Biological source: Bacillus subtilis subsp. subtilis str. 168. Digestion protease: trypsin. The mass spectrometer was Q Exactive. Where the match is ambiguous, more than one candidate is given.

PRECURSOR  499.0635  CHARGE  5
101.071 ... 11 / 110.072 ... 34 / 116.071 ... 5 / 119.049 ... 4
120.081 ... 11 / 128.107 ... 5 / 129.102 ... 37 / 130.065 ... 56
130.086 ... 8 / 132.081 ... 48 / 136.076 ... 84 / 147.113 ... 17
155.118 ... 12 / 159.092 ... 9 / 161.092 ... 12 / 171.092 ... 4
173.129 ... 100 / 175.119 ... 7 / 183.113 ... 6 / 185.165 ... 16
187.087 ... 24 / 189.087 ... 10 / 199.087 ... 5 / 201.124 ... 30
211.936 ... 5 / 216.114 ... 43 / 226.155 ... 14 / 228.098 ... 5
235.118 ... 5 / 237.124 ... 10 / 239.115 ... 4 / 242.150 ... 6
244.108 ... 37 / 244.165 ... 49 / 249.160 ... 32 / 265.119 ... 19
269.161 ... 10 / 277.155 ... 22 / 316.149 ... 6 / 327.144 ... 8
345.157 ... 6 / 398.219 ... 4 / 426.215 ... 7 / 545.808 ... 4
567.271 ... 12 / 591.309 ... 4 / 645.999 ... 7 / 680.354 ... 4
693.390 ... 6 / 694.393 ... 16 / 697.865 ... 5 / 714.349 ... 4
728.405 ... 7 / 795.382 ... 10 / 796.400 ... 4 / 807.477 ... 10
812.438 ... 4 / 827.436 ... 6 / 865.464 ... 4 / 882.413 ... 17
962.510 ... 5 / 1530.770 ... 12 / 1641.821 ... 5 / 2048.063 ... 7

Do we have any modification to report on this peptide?
None to report.

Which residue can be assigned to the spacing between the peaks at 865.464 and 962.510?
The peaks are 97.046 apart, matching proline (P) with residue mass 97.053.

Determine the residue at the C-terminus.
Lysine, symbol K.

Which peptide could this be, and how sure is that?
{"GWTVIYIQHTSDKPHSLFHPK": "99%"}

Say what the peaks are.
* 147.113 = y1+
* 244.165 = y2+
* 728.405 = y6+
* 865.464 = y7+
* 962.510 = y8+
* 545.808 = y9++
* 1530.770 = y13+
* 591.309 = y15+++
* 2048.063 = y17+
* 244.108 = b2+
* 345.157 = b3+
* 129.102 = y1-H2O+
* 130.086 = y1-NH3+
* 226.155 = y2-H2O+
* 1641.821 = y14-NH3+
* 327.144 = b3-H2O+
* 426.215 = b4-H2O+
* 216.114 = a2+
* 398.219 = internal LFH
* 101.071 = immonium Q
* 110.072 = immonium H
* 120.081 = immonium F
* 136.076 = immonium Y
* 159.092 = immonium W

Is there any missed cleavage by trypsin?
Missed cleavages: none.

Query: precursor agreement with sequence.
A theoretical m/z of 499.0634 puts the error at +0.1 ppm.

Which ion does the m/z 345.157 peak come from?
It is b3+ at m/z 345.157: the first 3 residues (GWT), charge 1+.

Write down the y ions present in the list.
y1, y2, y6, y7, y8, y9, y13, y15 and y17.